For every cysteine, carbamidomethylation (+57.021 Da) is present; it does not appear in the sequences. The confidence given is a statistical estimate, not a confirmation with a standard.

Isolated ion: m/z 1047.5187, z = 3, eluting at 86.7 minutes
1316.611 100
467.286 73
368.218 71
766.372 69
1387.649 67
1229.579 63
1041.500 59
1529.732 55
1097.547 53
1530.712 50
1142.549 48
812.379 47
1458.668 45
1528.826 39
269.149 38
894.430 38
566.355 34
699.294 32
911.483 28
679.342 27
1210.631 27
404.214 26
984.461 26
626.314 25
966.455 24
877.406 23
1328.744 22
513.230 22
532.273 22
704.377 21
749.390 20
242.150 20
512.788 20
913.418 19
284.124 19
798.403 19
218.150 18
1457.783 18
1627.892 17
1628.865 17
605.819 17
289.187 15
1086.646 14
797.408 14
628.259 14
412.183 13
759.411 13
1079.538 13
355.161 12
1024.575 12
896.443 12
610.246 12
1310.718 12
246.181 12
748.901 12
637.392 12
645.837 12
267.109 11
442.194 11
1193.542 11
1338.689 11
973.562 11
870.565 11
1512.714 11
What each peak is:
| m/z | ion |
|---|---|
| 218.150 | y2 |
| 289.187 | y3 |
| 404.214 | y4 |
| 532.273 | y5 |
| 679.342 | y6 |
| 766.372 | y7 |
| 894.430 | y8 |
| 1041.500 | y9 |
| 1142.549 | y10 |
| 1229.579 | y11 |
| 1316.611 | y12 |
| 1387.649 | y13 |
| 1529.732 | y15 |
| 284.124 | b3 |
| 355.161 | b4 |
| 412.183 | b5 |
| 628.259 | b7 |
| 699.294 | b8 |
| 812.379 | b9 |
| 913.418 | b10 |
| 984.461 | b11 |
| 1097.547 | b12 |
| 1210.631 | b13 |
| 1338.689 | b14 |
| 877.406 | y8-NH3 |
| 610.246 | b7-H2O |
| 966.455 | b11-H2O |
| 1079.538 | b12-H2O |
| 242.150 | internal LQ |
| 442.194 | internal PAGSE |
| 513.230 | internal PAGSEA |
Potential peptides: {"N[Deamidated]APAGSEAITALLQSSVAAASSTFQSFQDAAK": 0.98}
Mods: deamidation on N1 | Elemental formula: C135H214N36O50 | Calculated monoisotopic mass: 3139.5310 Da | Intensity explained: 57% | Cleavages seen: 24 of 31 | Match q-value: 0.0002 | Source protein: Phasin (PHA-granule associated protein) (phaP3, Q0K9Q2) | Position in protein: 123-154 | Neutral mass: 3139.534 Da

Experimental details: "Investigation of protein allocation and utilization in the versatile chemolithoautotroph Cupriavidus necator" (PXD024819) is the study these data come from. Species sampled: Cupriavidus necator H16. Experimental condition: strain: H16 (DSM 428); genome: GCA_000009285.2; material: whole cells; setting: chemostat steady state; medium: minimal medium, ammonium limitation (fructose carbon source); dilution rate: 0.25 per hour. Protease: trypsin. The measurements used Q Exactive HF as the mass spectrometer and HCD for fragmentation.